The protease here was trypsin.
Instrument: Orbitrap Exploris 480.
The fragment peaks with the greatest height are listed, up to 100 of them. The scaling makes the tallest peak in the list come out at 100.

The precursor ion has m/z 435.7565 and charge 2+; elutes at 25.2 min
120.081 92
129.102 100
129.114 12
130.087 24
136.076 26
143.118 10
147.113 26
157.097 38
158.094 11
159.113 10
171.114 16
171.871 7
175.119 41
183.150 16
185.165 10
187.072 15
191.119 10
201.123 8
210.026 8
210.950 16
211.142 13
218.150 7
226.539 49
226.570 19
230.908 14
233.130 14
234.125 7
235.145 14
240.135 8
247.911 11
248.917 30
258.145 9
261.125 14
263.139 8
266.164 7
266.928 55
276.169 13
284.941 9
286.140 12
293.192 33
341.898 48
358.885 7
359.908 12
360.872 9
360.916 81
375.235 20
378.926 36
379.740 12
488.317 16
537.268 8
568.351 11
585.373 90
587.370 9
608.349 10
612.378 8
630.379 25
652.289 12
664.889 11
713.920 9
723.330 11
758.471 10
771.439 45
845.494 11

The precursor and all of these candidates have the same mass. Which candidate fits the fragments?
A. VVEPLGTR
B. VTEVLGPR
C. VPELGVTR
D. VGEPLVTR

D; VGEPLVTR.

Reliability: almost certain
Fragment matches: a2 (129.102), immonium R (129.114), b2 (157.097), y1-NH3 (158.094), y1 (175.119), a3 (258.145), y2 (276.169), b3 (286.140), y5^2+ (293.192), y3 (375.235), y4 (488.317), y5-NH3 (568.351), y5 (585.373), y7 (771.439)